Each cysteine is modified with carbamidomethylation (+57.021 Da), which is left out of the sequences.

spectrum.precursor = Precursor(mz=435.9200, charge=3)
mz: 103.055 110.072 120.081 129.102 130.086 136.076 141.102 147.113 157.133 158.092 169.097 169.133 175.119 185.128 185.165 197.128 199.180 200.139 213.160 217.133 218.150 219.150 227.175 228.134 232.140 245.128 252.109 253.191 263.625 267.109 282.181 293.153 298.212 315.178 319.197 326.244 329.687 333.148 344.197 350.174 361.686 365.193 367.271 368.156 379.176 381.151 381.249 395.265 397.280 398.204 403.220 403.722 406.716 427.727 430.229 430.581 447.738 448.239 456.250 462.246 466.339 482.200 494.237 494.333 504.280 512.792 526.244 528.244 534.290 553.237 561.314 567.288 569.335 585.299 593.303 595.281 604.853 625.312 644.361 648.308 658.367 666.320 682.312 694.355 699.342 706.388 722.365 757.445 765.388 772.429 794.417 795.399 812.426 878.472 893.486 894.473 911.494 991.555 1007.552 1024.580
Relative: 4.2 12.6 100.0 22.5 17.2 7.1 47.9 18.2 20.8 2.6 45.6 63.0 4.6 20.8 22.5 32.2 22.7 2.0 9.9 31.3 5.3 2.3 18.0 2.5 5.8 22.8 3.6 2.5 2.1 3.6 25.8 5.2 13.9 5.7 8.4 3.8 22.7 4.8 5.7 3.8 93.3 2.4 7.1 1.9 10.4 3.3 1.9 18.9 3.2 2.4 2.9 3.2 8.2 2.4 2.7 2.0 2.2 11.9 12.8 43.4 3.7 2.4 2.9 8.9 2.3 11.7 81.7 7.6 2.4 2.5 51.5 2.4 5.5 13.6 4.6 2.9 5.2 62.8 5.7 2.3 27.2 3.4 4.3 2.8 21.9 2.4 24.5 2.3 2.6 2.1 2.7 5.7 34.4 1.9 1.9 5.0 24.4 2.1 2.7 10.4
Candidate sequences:
- PALLVLNHETAK, probability 99%
Molecular formula: C59H100N16O17 | Calculated monoisotopic mass: 1304.7452 Da | Mass error: -5.4 ppm | Protein: Cholesteryl ester transfer protein (CETP, P11597) | Protein's organism: Homo sapiens | Neutral mass: 1304.738 Da
Labelled peaks: 110.072 -> imm H, 129.102 -> y1-H2O, 130.086 -> y1-NH3, 141.102 -> a2, 147.113 -> y1, 169.097 -> b2, 200.139 -> y2-H2O, 218.150 -> y2, 282.181 -> b3, 293.153 -> y5 2+, 298.212 -> ALL internal, 319.197 -> y3, 326.244 -> LLV internal, 350.174 -> y6 2+, 365.193 -> LNH internal, 367.271 -> a4, 368.156 -> HET internal, 381.151 -> NHE internal, 395.265 -> b4, 397.280 -> ALLV internal, 398.204 -> y7-NH3 2+, 406.716 -> y7 2+, 430.229 -> y4-H2O, 447.738 -> y8-NH3 2+, 448.239 -> y4, 456.250 -> y8 2+, 466.339 -> a5, 482.200 -> NHET internal, 494.237 -> LNHE internal, 494.333 -> b5, 504.280 -> y9-NH3 2+, 512.792 -> y9 2+, 567.288 -> y5-H2O, 569.335 -> y10 2+, 585.299 -> y5, 604.853 -> y11 2+, 682.312 -> y6-NH3, 699.342 -> y6, 794.417 -> y7-H2O, 795.399 -> y7-NH3, 812.426 -> y7, 893.486 -> y8-H2O, 894.473 -> y8-NH3, 911.494 -> y8, 1007.552 -> y9-NH3, 1024.580 -> y9

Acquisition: Organism of origin: Homo sapiens. The digesting enzyme was trypsin. The spectra were recorded with HCD fragmentation.